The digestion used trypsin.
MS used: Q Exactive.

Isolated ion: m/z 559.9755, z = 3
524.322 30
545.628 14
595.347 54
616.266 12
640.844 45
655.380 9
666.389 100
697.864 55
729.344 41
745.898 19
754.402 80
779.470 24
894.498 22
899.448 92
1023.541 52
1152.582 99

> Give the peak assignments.
m/z 595.35: y5
m/z 640.84: y11^2
m/z 655.38: b6
m/z 666.39: y6
m/z 697.86: y12^2
m/z 745.90: y13-17^2
m/z 754.40: y13^2
m/z 779.47: y7
m/z 894.50: y8
m/z 899.45: b8
m/z 1023.54: y9
m/z 1152.58: y10

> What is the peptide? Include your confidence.
* AVINKEEDIAAYTIK, probability 99%

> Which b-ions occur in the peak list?
b6 and b8.

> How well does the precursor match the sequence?
We calculate m/z 559.9734, so the error is +3.7 ppm.

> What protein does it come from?
Isoflavone reductase homolog P3 (At1g75280, P52577), residues 189 to 203; it is shared, with other genes numbering 7.